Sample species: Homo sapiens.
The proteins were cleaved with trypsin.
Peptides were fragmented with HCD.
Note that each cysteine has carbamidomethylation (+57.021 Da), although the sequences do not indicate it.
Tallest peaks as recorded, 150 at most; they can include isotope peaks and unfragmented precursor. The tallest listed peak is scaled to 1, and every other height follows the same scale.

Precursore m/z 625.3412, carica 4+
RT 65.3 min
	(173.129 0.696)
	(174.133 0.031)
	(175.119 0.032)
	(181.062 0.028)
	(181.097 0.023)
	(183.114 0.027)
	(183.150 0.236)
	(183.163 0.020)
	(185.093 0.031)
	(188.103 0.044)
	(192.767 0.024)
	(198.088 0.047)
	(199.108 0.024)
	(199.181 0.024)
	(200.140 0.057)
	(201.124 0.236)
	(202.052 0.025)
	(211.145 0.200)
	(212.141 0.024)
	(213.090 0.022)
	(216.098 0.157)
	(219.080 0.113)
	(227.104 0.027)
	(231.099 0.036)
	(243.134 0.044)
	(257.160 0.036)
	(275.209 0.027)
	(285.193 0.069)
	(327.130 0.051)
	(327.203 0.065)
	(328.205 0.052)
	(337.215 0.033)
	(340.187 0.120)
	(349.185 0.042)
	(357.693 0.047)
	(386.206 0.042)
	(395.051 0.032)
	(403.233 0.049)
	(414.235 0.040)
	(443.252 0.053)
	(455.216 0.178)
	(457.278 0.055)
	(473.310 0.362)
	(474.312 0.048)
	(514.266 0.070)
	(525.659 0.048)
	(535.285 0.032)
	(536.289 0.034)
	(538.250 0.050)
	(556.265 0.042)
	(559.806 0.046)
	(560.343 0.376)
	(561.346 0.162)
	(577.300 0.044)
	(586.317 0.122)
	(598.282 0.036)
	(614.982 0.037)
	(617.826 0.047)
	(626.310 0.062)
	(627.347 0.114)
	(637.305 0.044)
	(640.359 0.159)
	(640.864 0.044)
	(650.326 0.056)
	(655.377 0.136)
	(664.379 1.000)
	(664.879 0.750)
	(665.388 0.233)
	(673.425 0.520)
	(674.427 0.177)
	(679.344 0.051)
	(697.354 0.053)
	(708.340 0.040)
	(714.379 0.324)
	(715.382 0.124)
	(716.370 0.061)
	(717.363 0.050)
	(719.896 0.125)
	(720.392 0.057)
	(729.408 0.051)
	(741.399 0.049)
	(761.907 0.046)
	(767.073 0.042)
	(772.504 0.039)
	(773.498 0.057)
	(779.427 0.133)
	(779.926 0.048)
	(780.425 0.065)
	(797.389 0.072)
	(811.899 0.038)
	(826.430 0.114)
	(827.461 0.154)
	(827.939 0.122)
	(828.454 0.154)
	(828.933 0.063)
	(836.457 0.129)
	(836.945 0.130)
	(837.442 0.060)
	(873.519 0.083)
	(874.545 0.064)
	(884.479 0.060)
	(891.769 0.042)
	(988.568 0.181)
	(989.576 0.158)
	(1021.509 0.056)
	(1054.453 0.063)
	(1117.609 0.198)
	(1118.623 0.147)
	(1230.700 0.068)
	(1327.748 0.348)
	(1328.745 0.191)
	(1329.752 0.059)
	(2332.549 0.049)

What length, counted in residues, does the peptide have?
Peptide length = 22 residues.

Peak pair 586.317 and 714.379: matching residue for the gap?
Observed difference: 128.062. Matching residue: glutamine (Q). Residue mass: 128.059.

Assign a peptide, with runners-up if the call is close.
TVKQEQINTEPLEDTVLSPTKK (confidence 99%)

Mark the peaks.
- 173.129: a2
- 174.133: a2 iso1
- 181.097: internal PT-H2O
- 183.114: b2-H2O
- 183.150: internal PL-CO
- 185.093: internal SP
- 188.103: internal NT-CO
- 198.088: internal NT-H2O
- 199.108: internal PT
- 201.124: b2
- 211.145: internal PL
- 213.090: internal TE-H2O
- 216.098: internal NT
- 227.104: internal EP
- 231.099: internal TE
- 243.134: internal LE
- 257.160: internal KQ
- 275.209: y2
- 327.203: internal PTK
- 337.215: y6++
- 340.187: internal EPL
- 349.185: b6-NH3++
- 357.693: b6++
- 386.206: internal KQE
- 414.235: b7++
- 443.252: y12+++
- 455.216: internal PLED
- 457.278: b4
- 473.310: y4
- 474.312: y4 iso1
- 514.266: internal KQEQ
- 556.265: internal PLEDT
- 560.343: y5
- 561.346: y5 iso1
- 577.300: b10-H2O++
- 586.317: b5
- 655.377: y12-H2O++
- 664.379: y12++
- 664.879: y12++ iso1
- 673.425: y6
- 674.427: y6 iso1
- 697.354: b6-NH3
- 714.379: b6
- 715.382: b6 iso1
- 719.896: y13-H2O++
- 720.392: y13-H2O++ iso1
- 772.504: y7
- 779.427: y14++
- 779.926: y14++ iso1
- 780.425: y14++ iso2
- 827.461: b7
- 827.939: y15-NH3++
- 836.457: y15++
- 884.479: y16-NH3++
- 988.568: y9
- 989.576: y9 iso1
- 1117.609: y10
- 1230.700: y11
- 1327.748: y12
- 1328.745: y12 iso1
- 1329.752: y12 iso2